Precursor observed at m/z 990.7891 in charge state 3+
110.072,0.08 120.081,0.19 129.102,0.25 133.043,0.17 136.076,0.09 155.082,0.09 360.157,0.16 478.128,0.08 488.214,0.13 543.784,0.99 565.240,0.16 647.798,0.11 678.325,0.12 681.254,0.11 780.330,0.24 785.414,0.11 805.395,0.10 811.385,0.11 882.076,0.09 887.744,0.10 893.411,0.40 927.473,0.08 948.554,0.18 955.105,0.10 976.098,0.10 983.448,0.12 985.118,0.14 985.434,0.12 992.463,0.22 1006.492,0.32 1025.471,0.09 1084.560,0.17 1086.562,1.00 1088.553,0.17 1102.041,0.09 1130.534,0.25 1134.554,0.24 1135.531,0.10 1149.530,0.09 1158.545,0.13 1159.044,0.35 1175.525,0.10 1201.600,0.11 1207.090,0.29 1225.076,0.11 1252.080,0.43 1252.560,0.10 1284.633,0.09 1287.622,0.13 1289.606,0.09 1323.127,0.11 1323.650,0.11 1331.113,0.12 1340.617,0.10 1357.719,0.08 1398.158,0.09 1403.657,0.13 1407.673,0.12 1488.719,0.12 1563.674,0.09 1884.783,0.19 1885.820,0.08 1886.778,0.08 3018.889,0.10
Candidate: NEDHGQVLLQC[+57.0215]LC[+57.0215]DSDPPTLLETC[+57.0215]R (99%)
PTMs: carbamidomethylation on C11, carbamidomethylation on C13 and carbamidomethylation on C24
Theoretical neutral mass: 2969.3317 Da
Measured neutral mass: 2969.345 Da
Annotation:
110.072,0.08 [imm(H)] 120.081,0.19 [n/a] 129.102,0.25 [n/a] 133.043,0.17 [imm(C(cam))] 136.076,0.09 [n/a] 155.082,0.09 [n/a] 360.157,0.16 [n/a] 478.128,0.08 [int. C[+57.0215]DSD] 488.214,0.13 [n/a] 543.784,0.99 [y(9)^2] 565.240,0.16 [y(4)] 647.798,0.11 [b(11)^2] 678.325,0.12 [y(5)] 681.254,0.11 [b(6)] 780.330,0.24 [b(7)] 785.414,0.11 [n/a] 805.395,0.10 [n/a] 811.385,0.11 [n/a] 882.076,0.09 [n/a] 887.744,0.10 [n/a] 893.411,0.40 [b(8)] 927.473,0.08 [n/a] 948.554,0.18 [n/a] 955.105,0.10 [n/a] 976.098,0.10 [n/a] 983.448,0.12 [n/a] 985.118,0.14 [parent-NH3^3] 985.434,0.12 [n/a] 992.463,0.22 [n/a] 1006.492,0.32 [b(9)] 1025.471,0.09 [n/a] 1084.560,0.17 [n/a] 1086.562,1.00 [y(9)] 1088.553,0.17 [n/a] 1102.041,0.09 [n/a] 1130.534,0.25 [n/a] 1134.554,0.24 [b(10)] 1135.531,0.10 [n/a] 1149.530,0.09 [n/a] 1158.545,0.13 [n/a] 1159.044,0.35 [n/a] 1175.525,0.10 [n/a] 1201.600,0.11 [y(10)] 1207.090,0.29 [n/a] 1225.076,0.11 [n/a] 1252.080,0.43 [n/a] 1252.560,0.10 [n/a] 1284.633,0.09 [n/a] 1287.622,0.13 [n/a] 1289.606,0.09 [n/a] 1323.127,0.11 [n/a] 1323.650,0.11 [n/a] 1331.113,0.12 [n/a] 1340.617,0.10 [n/a] 1357.719,0.08 [n/a] 1398.158,0.09 [n/a] 1403.657,0.13 [y(12)] 1407.673,0.12 [b(12)] 1488.719,0.12 [n/a] 1563.674,0.09 [y(13)] 1884.783,0.19 [b(16)] 1885.820,0.08 [n/a] 1886.778,0.08 [n/a] 3018.889,0.10 [n/a]

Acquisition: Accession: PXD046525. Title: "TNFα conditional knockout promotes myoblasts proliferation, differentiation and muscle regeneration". The sample under study is from Mus musculus. Experimental condition: material: primary myoblasts; genotype: floxed control (Tnf flox); time: 2 days differentiation; extract: cytoplasmic protein fraction. Proteolysis: trypsin. The instrument in this experiment was Orbitrap Exploris 480; ions were fragmented by HCD.